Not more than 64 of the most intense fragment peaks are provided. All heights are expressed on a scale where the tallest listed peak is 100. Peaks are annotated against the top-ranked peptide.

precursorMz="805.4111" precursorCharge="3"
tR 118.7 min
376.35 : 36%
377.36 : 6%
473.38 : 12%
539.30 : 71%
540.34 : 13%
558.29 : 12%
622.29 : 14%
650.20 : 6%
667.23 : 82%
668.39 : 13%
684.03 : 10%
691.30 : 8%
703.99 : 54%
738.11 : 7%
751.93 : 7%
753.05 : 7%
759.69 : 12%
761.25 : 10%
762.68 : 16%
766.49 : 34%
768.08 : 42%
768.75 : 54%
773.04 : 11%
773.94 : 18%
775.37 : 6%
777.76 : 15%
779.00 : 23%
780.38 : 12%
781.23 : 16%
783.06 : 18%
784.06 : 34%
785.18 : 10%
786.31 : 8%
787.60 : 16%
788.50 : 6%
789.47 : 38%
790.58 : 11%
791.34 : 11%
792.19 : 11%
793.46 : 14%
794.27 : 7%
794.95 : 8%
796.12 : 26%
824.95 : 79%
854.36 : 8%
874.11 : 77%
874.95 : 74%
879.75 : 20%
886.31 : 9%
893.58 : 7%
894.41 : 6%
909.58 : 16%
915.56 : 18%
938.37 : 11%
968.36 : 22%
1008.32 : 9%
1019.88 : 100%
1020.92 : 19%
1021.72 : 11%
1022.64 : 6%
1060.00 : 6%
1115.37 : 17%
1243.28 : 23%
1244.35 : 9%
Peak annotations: y(1) 376.35; y(2) 539.30; y(3) 667.23; y(4) 766.49; y(6) 1008.32; y(10)^2 781.23; b(4) 691.30; b(5) 854.36; b(6) 968.36; b(7) 1115.37; b(7)^2 558.29; b(8)^2 622.29; b(9)^2 703.99; b(10)^2 768.75; b(11)^2 824.95; b(12)^2 874.11; b(13)^2 938.37; b(14)^2 or y(14)^2 1019.88; y(1) iso1 377.36; y(2) iso1 540.34; y(3) iso1 668.39
Best hit: [+229.1629]-M[+15.9949]ANEYNFQYELVQYK[+229.1629] - 99%
Mods: a TMT 6/10/11-plex tag on the N-terminus, oxidation on M1 and a TMT 6/10/11-plex tag on K15
Monoisotopic mass: 2413.2030 Da
Intensity explained: 53%
Bond coverage: 11 of 14
Source protein: UDP-glucose:glycoprotein glucosyltransferase 1 (UGGT1, Q9NYU2)
Neutral mass: 2413.211 Da
Cleavage: one end was not made by the enzyme
Residues whose order the peaks leave open: M1-E4

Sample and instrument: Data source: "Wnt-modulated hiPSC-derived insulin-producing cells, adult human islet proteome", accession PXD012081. Derived from Homo sapiens. The sample: run type: fraction series; material: hiPSC-derived pancreatic endocrine cells and adult pancreatic islets (mixed in TMT pool); extract: basic pH reversed-phase peptide fraction. The protease used was trypsin. Measured on Orbitrap Fusion (CID). Fragment masses are of low resolution, good to about 0.5 m/z.